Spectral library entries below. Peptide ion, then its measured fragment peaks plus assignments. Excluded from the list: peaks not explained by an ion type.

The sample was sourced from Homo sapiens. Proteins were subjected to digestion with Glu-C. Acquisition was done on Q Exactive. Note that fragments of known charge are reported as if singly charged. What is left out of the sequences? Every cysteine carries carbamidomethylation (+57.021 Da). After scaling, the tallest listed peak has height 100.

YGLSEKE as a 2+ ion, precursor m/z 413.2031
<pre>
84.045	4 imm(E-H2O)
84.081	9 imm(K-NH3)
86.097	25 imm(L/I)
102.055	4 imm(E)
130.050	2 y1-H2O
136.076	100 imm(Y)
143.118	2 int. GL-CO
148.061	5 y1
171.113	3 int. GL
193.097	7 a2
199.071	2 int. SE-H2O
217.082	2 int. SE
221.092	13 b2
258.145	5 y2-H2O
259.129	2 y2-NH3
276.155	16 y2
327.167	1 int. SEK-H2O
345.176	2 int. SEK
387.187	4 y3-H2O
404.194	1 prec-H2O^2
405.197	3 y3
492.230	12 y4
605.314	4 y5
644.326	1 y6-H2O
662.336	10 y6
</pre>
Certainty: 99%

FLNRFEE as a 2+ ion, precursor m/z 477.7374
<pre>
84.045	4 imm(E-H2O)
86.097	31 imm(L/I)
102.055	6 imm(E)
120.081	100 imm(F)
130.050	5 y1-H2O
148.060	11 y1
233.165	36 a2
259.092	4 y2-H2O
261.160	4 b2
271.151	2 int. NR
277.118	2 int. FE
531.304	4 b4
547.263	5 int. NRFE
580.273	2 y4
650.377	5 a5
676.305	2 y5-H2O
677.290	4 y5-NH3
678.369	1 b5
694.316	36 y5
</pre>
Certainty: 99%